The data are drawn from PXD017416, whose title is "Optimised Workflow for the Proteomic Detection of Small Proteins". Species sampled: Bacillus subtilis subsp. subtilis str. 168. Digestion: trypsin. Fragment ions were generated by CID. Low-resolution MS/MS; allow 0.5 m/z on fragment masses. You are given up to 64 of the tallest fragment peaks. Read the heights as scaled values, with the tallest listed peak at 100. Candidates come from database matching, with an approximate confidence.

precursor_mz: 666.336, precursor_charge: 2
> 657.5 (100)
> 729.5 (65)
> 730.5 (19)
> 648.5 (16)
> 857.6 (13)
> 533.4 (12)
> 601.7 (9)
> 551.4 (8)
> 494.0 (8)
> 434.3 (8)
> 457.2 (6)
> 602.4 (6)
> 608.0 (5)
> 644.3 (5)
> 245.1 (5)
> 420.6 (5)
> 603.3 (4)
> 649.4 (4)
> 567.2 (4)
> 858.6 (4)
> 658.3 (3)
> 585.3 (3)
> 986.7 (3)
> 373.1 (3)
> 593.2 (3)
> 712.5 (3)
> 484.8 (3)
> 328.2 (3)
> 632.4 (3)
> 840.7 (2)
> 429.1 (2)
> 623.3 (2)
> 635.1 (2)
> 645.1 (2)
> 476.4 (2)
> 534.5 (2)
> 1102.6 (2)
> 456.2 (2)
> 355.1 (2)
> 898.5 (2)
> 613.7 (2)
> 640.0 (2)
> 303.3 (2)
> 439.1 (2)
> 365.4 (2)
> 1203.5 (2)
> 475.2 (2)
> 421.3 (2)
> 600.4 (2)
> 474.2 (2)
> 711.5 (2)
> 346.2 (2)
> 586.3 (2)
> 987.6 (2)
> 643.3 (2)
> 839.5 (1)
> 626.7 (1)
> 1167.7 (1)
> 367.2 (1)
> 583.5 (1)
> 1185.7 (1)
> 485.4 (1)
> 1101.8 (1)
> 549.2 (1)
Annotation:
  303.3 y2
  434.3 y3
  533.4 y4
  632.4 y5
  729.5 y6
  857.6 y7
  986.7 y8
  494.0 y8²⁺
  551.4 y9²⁺
  601.7 y10²⁺
  603.3 b5
  712.5 y6-NH3
  328.2 b3-H2O
  457.2 b4-H2O
  585.3 b5-H2O
  657.5 precursor-H2O²⁺
  534.5 y4 iso1
  586.3 b5-H2O iso1
  730.5 y6 iso1
  858.6 y7 iso1
  987.6 y8 iso1
First choice: ETDEQPVVMRK, probability 99%
Modifications: none
Molecular formula: C55H94N16O20S
Bonds covered: 9 of 10
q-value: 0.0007
Source protein: Glutamine--fructose-6-phosphate aminotransferase [isomerizing] (glmS, P0CI73)
Taxon: Bacillus subtilis